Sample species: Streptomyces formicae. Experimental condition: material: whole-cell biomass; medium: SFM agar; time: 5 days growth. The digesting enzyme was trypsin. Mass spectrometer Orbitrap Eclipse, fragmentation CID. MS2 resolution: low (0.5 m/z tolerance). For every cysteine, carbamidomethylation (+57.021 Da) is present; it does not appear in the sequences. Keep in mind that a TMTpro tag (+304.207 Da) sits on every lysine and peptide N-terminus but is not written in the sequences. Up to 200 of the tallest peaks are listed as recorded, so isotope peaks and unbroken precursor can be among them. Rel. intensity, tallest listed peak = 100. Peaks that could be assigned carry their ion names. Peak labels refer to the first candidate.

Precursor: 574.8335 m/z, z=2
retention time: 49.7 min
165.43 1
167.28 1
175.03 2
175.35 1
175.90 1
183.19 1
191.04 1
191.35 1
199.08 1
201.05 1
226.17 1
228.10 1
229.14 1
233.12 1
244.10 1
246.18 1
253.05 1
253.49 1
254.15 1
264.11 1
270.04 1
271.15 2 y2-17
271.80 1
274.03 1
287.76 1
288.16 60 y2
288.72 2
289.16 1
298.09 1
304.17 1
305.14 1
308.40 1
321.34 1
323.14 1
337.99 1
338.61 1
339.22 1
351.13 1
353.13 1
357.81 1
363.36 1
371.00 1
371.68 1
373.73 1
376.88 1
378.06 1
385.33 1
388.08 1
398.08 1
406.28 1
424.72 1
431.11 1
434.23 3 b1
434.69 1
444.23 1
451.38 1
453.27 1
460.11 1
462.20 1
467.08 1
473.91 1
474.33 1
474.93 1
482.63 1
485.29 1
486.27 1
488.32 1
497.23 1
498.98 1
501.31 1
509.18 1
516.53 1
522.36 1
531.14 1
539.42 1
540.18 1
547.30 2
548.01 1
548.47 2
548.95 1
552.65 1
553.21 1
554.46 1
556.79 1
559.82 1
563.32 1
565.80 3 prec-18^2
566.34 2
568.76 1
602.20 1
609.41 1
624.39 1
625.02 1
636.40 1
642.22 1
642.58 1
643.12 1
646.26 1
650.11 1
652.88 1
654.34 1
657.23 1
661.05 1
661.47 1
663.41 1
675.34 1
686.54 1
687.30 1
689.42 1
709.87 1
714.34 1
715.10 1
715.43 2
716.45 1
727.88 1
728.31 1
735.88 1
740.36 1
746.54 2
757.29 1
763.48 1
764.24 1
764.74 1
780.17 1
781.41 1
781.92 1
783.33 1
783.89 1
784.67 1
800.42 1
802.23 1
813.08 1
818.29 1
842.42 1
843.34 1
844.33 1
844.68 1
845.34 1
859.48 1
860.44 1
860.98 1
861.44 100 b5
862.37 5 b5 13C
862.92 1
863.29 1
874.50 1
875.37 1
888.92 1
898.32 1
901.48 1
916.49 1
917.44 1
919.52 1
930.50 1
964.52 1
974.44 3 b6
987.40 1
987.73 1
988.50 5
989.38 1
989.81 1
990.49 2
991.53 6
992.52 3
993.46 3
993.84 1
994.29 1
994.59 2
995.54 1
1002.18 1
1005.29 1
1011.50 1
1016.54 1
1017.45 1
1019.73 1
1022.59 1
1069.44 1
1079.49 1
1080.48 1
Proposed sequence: EIQADIR (prob. 99%)
Molecular formula: C43[13C]7H86N12[15N]2O16 | Calculated monoisotopic mass: 1147.6522 Da | Backbone bonds with an ion: 3 of 6 | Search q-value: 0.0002 | Protein match: Small ribosomal subunit protein uS13 (rpsM, A0A291QE42) | Position in protein: 73-79 | Organism: Streptomyces formicae | Residues whose order the peaks leave open: I2-D5